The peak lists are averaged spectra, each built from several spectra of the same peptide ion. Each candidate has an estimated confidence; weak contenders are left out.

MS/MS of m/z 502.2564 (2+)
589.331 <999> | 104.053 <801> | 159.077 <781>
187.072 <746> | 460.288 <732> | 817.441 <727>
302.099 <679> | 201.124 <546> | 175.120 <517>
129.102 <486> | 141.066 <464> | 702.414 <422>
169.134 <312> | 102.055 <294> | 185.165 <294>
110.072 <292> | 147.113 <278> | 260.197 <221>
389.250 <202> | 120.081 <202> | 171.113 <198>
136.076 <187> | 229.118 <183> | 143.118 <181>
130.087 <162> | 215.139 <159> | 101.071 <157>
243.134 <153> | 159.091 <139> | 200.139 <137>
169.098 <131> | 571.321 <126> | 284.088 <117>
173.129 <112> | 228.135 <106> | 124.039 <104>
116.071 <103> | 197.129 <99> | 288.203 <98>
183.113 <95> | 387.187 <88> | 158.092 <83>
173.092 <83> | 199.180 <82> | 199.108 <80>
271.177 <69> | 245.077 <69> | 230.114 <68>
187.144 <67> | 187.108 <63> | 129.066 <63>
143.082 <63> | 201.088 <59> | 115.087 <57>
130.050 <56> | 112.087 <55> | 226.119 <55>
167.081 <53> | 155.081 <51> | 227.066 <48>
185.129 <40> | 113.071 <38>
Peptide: GEDLEATIR (likely) / GEDLEATLR (long shot)
Marked peaks (top candidate): 589.33 = y5 | 159.08 = a2 | 187.07 = b2 | 460.29 = y4 | 817.44 = y7 | 302.10 = b3 | 201.12 = int. DL-28 | 175.12 = y1 | 702.41 = y6 | 102.06 = imm(E) | 389.25 = y3 | 229.12 = int. DL | 215.14 = int. TI | 243.13 = int. LE | 571.32 = y5-18 | 284.09 = b3-18 | 197.13 = int. TI-18 | 288.20 = y2 | 158.09 = y1-17 | 173.09 = int. AT | 271.18 = y2-17 | 245.08 = int. ED | 187.14 = int. TI-28 | 201.09 = int. EA | 112.09 = imm(R-17) | 155.08 = int. AT-18 | 227.07 = int. ED-18

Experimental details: The material is from Escherichia coli. Dissociation method: HCD.